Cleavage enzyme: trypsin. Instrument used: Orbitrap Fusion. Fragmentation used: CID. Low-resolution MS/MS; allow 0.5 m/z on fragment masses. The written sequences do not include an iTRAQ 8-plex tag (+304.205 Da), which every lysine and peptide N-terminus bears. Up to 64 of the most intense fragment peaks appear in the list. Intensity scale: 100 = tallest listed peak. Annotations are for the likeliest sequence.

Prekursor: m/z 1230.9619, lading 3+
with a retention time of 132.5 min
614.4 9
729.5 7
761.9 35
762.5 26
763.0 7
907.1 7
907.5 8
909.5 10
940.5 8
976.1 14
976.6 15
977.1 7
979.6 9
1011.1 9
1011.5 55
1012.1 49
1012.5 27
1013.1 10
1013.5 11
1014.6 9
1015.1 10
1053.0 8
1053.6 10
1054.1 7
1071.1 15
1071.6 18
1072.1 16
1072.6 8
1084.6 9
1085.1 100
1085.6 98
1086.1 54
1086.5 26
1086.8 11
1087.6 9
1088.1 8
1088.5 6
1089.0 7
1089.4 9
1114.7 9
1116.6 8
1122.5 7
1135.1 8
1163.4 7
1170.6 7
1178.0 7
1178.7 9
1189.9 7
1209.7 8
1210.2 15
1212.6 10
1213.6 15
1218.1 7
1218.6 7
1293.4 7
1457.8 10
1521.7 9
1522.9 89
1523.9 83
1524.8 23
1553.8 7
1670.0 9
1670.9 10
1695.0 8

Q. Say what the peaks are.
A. 1085.1 is b13(2+) | 1522.9 is y11 | 1523.9 is y11 isotope | 1011.5 is b12(2+) | 761.9 is y11(2+) | 1213.6 is y8 | 976.1 is b11(2+) | 1053.6 is y16(2+) | 1670.9 is y12 isotope | 1212.6 is b5-NH3 | 1457.8 is b7 | 614.4 is y2 | 1114.7 is y7 | 1670.0 is y12 | 940.5 is b10(2+)

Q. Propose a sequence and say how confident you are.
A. FSKEEIDQM(ox)FAAFPPDVTGNLDYK - secure